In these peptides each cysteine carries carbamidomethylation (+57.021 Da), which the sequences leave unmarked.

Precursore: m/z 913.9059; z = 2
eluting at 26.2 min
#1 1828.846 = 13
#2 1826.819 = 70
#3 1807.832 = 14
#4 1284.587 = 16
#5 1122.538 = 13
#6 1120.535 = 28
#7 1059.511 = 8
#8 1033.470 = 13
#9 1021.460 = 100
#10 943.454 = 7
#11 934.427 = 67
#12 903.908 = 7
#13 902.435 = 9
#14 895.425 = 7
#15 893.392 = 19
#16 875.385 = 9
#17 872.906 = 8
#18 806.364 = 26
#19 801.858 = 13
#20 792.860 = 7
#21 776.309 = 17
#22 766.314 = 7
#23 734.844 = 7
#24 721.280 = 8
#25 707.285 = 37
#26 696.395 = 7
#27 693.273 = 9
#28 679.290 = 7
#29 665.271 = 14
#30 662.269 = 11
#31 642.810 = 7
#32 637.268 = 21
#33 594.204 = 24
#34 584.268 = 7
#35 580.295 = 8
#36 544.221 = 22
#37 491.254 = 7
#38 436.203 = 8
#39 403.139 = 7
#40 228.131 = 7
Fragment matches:
mz,ion
637.268,y5
934.427,y8 +PSL
1021.460,y9 +S
1120.535,y10 +V
544.221,b5
707.285,b6 +Y
806.364,b7 +V
893.392,b8 +S
875.385,b8-H2O
679.290,a6
1826.819,precursor
Proposed sequence: LGDEEYVSPSLSDMER (0.90)
Elemental formula: C76H119N19O31S | Precursor mass error: -3.7 ppm | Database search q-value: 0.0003

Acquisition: Species of origin: Nicotiana benthamiana. Sample conditions: material: leaf; treatment: TurboID-EYFP-p14 (bait); extract: streptavidin enrichment of biotinylated proteins; dose: 200 µM biotin; time: 40 h post-infiltration plus 6 h biotin; method: timsTOF Pro 2, DDA. Peptides were produced with trypsin as the protease.